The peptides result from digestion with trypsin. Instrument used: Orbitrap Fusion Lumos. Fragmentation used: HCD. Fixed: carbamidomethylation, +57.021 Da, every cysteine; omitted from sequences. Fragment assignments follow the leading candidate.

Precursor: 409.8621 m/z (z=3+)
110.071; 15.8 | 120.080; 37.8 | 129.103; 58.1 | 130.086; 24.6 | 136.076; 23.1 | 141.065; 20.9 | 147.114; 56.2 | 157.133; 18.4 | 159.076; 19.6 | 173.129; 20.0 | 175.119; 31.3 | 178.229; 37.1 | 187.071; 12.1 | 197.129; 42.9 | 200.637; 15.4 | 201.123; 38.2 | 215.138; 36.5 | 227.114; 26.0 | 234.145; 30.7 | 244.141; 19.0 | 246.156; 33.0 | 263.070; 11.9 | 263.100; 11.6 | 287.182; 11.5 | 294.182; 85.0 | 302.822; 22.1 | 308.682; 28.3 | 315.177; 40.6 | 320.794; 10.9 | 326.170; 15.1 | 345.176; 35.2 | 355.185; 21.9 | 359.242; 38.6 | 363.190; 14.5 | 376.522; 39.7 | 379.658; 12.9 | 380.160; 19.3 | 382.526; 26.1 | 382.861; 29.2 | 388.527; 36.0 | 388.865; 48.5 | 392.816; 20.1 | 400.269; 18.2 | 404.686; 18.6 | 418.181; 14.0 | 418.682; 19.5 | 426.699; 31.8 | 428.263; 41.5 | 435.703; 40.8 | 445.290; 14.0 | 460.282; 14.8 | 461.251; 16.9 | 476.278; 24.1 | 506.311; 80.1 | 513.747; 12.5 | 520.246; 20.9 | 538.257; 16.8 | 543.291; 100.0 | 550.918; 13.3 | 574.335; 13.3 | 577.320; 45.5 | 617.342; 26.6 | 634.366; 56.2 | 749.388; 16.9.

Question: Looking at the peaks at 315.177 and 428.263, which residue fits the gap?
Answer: Observed difference: 113.086. Matching residue: leucine or isoleucine (L/I). Residue mass: 113.084.

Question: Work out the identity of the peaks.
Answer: 543.29: b5 | 294.18: y2 | 129.10: y1-H2O | 147.11: y1 | 388.87: prec-CH4SO³⁺ 13C | 428.26: b4 | 315.18: b3 | 120.08: F immonium | 388.53: prec-CH4SO³⁺ | 227.11: b2-NH3 | 130.09: y1-NH3 | 520.25: y4-H2O | 244.14: b2 | 400.27: a4 | 538.26: y4 | 287.18: a3

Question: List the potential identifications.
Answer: SRALDM(ox)EDFK - very high

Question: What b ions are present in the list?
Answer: b2, b3, b4 and b5.

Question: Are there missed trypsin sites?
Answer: Missed sites: 1, after R2.